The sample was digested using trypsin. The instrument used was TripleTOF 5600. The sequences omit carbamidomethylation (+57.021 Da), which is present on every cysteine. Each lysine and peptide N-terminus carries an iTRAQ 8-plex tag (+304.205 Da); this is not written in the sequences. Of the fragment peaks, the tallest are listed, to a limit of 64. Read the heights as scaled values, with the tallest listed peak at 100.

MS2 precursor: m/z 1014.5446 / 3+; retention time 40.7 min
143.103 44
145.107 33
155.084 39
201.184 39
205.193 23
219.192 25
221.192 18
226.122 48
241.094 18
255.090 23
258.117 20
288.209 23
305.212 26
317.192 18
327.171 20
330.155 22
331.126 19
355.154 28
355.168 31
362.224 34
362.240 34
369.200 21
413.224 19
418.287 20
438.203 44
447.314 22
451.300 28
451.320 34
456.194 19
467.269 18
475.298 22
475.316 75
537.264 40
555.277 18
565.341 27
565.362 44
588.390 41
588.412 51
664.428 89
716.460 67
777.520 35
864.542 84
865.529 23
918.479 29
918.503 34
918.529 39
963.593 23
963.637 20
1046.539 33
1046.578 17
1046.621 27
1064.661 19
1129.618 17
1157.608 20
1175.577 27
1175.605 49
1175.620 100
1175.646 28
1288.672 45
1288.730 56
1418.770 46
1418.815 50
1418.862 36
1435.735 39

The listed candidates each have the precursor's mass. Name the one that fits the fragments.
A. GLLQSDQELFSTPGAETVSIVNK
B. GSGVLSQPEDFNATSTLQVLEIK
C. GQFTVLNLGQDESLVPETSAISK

Candidate A. b and y ions that find a matching peak: 15 for A, 2 for B and 3 for C.

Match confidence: very high
Annotated peaks:
tag ion: 305.212
int. QSD: 331.126
b1: 362.240
y1: 451.320
b2: 475.316
int. PGAETV: 555.277
y2: 565.362
b3: 588.412
y3: 664.428
b4: 716.460
y4: 777.520
y5: 864.542
b6: 918.529
b7: 1046.578
y7: 1064.661
b8-H2O: 1157.608
b8: 1175.620
b9: 1288.730
b10-NH3: 1418.770
y11: 1418.815